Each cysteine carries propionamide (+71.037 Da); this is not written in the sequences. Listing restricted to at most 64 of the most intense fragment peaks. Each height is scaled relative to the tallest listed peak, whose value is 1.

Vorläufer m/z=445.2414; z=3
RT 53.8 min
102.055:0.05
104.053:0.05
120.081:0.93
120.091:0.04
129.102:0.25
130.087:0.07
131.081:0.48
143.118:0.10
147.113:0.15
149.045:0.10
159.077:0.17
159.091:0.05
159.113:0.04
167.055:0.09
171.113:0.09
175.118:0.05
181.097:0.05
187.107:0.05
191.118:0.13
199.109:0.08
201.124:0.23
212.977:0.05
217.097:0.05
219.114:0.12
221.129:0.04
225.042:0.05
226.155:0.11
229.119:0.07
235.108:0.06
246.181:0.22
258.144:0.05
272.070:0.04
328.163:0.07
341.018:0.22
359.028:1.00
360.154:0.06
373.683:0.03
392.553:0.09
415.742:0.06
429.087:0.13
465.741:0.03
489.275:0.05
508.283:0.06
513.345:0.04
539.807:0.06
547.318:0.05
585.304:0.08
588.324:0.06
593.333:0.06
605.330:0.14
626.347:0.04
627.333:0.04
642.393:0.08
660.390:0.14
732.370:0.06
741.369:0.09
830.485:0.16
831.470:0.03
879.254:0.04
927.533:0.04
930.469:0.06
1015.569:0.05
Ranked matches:
1. SAPTFPKPFDVK [secure, 99%]
Mods: none
Formula: C64H96N14O17
Monoisotopic mass: 1332.7078 Da
Error: -4.1 ppm
Backbone bonds with an ion: 8 of 11
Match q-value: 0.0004
Measured neutral mass: 1332.702 Da
Order taken from the database: S1-A2, P6-K7, F9-D10
Annotation: y1 (147.113); y2 (246.181); y4 (508.283); y5 (605.330); y7 (830.485); y7++ (415.742); y8++ (489.275); y9++ (539.807); y10++ (588.324); y10+++ (392.553); b2 (159.077); y1-H2O (129.102); y1-NH3 (130.087); b11-H2O++ (585.304); a2 (131.081); int. PFD (360.154); imm F (120.081)

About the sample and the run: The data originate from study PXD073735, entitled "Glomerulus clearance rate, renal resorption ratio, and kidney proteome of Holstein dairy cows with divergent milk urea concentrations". The sample was taken from Bos taurus. Sample conditions: strain: German Holstein; material: kidney cortex and medulla; medium: total mixed ration, 15% crude protein. The proteins had been digested by trypsin. Source instrument: Q Exactive HF.